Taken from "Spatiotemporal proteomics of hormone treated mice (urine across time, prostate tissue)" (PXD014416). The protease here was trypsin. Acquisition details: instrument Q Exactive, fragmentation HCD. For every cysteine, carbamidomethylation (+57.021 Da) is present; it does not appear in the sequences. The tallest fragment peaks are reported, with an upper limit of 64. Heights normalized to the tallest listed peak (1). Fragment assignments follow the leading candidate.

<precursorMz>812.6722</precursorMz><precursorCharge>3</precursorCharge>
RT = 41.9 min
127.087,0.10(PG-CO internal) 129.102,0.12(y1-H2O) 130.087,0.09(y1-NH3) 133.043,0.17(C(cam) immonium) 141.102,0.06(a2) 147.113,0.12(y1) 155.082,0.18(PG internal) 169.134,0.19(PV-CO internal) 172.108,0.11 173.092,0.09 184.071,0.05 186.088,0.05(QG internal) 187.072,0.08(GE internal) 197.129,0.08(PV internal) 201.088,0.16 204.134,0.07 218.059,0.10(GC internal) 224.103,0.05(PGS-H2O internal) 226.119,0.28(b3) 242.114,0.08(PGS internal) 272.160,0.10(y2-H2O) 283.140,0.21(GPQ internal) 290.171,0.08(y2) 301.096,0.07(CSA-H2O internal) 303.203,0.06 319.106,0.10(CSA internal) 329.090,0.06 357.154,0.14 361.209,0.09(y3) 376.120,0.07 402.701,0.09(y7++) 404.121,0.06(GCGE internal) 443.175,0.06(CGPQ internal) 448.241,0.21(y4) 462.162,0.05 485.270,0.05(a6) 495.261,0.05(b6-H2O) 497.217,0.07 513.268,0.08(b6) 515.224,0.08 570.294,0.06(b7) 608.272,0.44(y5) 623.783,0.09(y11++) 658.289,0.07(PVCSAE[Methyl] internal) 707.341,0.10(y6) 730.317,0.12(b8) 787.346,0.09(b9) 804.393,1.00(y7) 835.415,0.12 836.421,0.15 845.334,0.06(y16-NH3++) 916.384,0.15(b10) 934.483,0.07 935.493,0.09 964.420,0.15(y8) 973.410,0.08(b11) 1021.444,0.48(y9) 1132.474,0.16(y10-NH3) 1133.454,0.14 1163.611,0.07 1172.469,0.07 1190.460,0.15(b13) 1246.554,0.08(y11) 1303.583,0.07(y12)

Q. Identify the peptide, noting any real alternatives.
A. APGSSLGCGEGCGPQGCPVCSAE[Methyl]K [highly likely]

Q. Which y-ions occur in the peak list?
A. y1, y2, y3, y4, y5, y6, y7, y8, y9, y11 and y12.

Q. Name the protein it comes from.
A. Mucin-2 (Fcgbpl1, E9PVG8), residues 2193 to 2216.

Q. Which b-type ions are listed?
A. b3, b6, b7, b8, b9, b10, b11 and b13.